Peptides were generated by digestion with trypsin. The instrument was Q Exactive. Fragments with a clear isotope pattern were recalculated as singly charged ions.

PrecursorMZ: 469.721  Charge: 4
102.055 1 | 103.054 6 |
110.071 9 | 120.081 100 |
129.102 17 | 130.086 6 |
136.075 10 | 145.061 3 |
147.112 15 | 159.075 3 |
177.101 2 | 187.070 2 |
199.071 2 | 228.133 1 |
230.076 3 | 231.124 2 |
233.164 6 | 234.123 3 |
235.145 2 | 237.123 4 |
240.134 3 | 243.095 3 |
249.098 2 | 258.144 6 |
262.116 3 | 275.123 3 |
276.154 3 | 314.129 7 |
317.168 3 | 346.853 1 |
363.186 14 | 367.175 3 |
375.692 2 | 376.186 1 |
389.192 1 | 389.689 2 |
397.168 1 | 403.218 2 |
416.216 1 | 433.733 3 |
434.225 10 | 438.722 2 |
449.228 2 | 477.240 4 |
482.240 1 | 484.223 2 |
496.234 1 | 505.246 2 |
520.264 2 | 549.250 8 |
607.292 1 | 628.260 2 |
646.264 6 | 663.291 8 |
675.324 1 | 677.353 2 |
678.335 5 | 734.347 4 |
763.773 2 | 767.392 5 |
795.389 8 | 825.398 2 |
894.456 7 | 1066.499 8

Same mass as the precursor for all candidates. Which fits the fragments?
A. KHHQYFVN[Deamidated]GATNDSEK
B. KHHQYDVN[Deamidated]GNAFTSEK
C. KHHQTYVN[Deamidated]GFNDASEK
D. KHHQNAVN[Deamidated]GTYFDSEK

Answer: C
Matched b and y ions stand at 4 for A, 4 for B, 12 for C and 4 for D.

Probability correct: 0.98
Annotation:
120.081 immonium F
129.102 y1-H2O+
147.112 y1+
363.186 y3+
136.075 immonium Y
434.225 y4+
110.071 immonium H
795.389 b6+
1066.499 b9+
549.250 y5+
663.291 y6+
894.456 b7+
258.144 y2-H2O+
646.264 y6-NH3+
130.086 y1-NH3+
767.392 a6+
230.076 internal ND
276.154 y2+
262.116 internal FN
275.123 internal HH
234.123 internal FN-CO
159.075 internal AS
403.218 b3+
438.722 b7-H2O++
389.689 b6-NH3++
505.246 b8++
187.070 internal DA
102.055 immonium E
607.292 b10++
416.216 y4-H2O+
389.192 b6-H2O++
496.234 b8-H2O++
397.168 y7-NH3++